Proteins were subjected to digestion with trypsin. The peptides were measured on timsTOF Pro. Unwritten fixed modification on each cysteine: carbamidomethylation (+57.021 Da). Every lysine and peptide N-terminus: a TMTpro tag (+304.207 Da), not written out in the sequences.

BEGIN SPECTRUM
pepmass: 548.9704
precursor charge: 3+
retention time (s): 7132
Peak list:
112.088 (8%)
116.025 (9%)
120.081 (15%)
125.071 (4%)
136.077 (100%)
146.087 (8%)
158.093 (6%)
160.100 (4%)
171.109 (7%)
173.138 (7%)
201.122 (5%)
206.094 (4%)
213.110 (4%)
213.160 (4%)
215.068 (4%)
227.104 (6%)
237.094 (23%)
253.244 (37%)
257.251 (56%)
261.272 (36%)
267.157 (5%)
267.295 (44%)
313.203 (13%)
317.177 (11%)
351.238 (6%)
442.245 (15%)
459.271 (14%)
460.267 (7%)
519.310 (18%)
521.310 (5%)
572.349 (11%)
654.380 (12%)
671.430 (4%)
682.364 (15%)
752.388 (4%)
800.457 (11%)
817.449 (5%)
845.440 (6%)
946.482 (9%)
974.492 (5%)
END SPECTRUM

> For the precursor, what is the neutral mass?
Neutral mass = 3 × (m/z − 1.00728) = 1643.889 Da.

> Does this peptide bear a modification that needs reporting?
None.

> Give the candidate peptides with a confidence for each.
* VDYYEVLGVQR: 99%

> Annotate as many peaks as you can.
112.09 → Imm-R-NH3
136.08 → Imm-Y
158.09 → y1-NH3
442.25 → y4-NH3
459.27 → y4
519.31 → b2
572.35 → y5
654.38 → a3
671.43 → y6
682.36 → b3
800.46 → y7
817.45 → a4
845.44 → b4
946.48 → y8-NH3
974.49 → b5

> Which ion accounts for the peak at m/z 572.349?
m/z 572.349 is assigned as y5, that is, the last 5 residues (LGVQR), charge 1+.

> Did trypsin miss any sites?
Missed cleavages: none.